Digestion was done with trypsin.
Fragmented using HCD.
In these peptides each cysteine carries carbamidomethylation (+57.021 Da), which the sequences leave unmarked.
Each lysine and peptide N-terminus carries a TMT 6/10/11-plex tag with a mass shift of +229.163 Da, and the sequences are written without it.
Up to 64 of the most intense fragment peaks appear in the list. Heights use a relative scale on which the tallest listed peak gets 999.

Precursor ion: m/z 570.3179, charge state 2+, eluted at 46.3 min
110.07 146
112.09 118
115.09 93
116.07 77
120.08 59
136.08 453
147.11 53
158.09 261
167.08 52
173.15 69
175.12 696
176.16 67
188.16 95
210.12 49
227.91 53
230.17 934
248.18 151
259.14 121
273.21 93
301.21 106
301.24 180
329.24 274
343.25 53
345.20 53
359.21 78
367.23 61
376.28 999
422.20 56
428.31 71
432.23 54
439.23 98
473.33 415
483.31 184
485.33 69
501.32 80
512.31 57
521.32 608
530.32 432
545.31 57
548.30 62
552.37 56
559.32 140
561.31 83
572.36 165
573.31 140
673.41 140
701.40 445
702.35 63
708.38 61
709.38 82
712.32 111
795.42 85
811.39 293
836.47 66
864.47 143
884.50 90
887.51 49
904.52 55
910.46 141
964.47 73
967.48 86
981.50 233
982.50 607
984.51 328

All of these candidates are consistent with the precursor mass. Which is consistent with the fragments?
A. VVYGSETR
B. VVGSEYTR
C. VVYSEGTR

Answer B: VVGSEYTR.

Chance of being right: 99%
Labelled peaks: immonium R-NH3 = 112.09, immonium Y = 136.08, y(1)-NH3 = 158.09, y(1) = 175.12, cleaved tag = 230.17, y(2)-NH3 = 259.14, a(1) = 301.24, b(1) = 329.24, y(3)-NH3 = 422.20, b(2) = 428.31, y(3) = 439.23, b(3) = 485.33, p-H2O++ = 561.31, b(4) = 572.36, a(5) = 673.41, b(5) = 701.40, y(6) = 712.32, y(7) = 811.39, a(6) = 836.47, b(6) = 864.47